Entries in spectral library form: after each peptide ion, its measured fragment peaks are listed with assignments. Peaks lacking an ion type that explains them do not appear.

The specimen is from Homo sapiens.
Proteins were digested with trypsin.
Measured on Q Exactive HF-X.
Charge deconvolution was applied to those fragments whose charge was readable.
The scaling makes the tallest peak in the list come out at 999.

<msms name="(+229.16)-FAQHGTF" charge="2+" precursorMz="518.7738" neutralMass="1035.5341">
<mz_array>101.071 110.072 120.081 159.077 166.087 167.093 195.088 230.171 267.136 306.146 349.245 377.240 420.282 443.205 448.277 548.341 576.336 685.400 696.367 713.395 742.421 770.417</mz_array>
<intensity_array>37 999 90 49 107 42 127 394 30 63 45 145 50 20 345 166 798 132 40 197 32 120</intensity_array>
<ion>"imm Q" "imm H" "imm F" "GT internal" "y1" "HG-CO internal" "HG internal" "whole tag" "y2" "y3-H2O" "a1" "b1" "a2" "y4-H2O" "b2" "a3" "b3" "a4" "b4-NH3" "b4" "a5" "b5"</ion>
</msms>
Chance of being right: 98%

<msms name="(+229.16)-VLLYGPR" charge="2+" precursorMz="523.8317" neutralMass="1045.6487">
<mz_array>112.087 136.076 155.082 158.093 175.119 199.181 227.176 230.171 255.146 272.173 301.245 312.168 329.194 329.240 414.329 442.324 475.231 492.258 527.413 555.408 605.342 690.477 718.426 718.472 775.495 1046.658</mz_array>
<intensity_array>92 317 81 113 271 35 33 967 360 73 205 317 77 354 40 476 141 74 55 483 73 50 170 133 146 999</intensity_array>
<ion>"imm R-NH3" "imm Y" "GP internal" "y1-NH3" "y1" "LL-CO internal" "LL internal" "whole tag" "y2-NH3" "y2" "a1" "y3-NH3" "y3" "b1" "a2" "b2" "y4-NH3" "y4" "a3" "b3" "y5" "a4" "y6" "b4" "b5" "precursor"</ion>
</msms>
Chance of being right: 99%